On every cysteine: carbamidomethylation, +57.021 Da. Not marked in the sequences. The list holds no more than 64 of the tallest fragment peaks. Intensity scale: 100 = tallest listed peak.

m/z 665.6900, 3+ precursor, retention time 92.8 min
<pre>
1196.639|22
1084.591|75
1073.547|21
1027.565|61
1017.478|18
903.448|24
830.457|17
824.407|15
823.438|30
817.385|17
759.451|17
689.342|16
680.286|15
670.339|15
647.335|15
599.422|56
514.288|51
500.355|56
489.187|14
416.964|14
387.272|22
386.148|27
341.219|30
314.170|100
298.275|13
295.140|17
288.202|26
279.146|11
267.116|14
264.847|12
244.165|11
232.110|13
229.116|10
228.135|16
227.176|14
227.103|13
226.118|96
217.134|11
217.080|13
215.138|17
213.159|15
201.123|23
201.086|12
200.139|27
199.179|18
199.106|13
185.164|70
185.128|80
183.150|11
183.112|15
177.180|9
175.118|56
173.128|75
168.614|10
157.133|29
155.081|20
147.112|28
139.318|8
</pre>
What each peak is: 157.133 -> a2, 175.118 -> y1, 185.128 -> b2, 288.202 -> y2, 314.170 -> b3, 386.148 -> internal PQC, 387.272 -> y3, 500.355 -> y4, 514.288 -> y9^2, 599.422 -> y5, 759.451 -> y6, 1027.565 -> y9, 1084.591 -> y10
Likeliest peptide: IAELPQCVGPGNCVLVLR
Probability: 99%
Error: +2.0 ppm; Protein match: Scm-like with four MBT domains protein 1 (SFMBT1, Q9UHJ3); Protein positions: 522-539; Species: Homo sapiens; Neutral mass: 1994.048 Da; Order not fixed by the main ion series: I1-A2, L4-V8, P10-N12

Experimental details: Sample organism: Homo sapiens. The sample: material: cultured cells; fraction: HILIC fraction 10. The digest was prepared with trypsin. Fragmentation | HCD.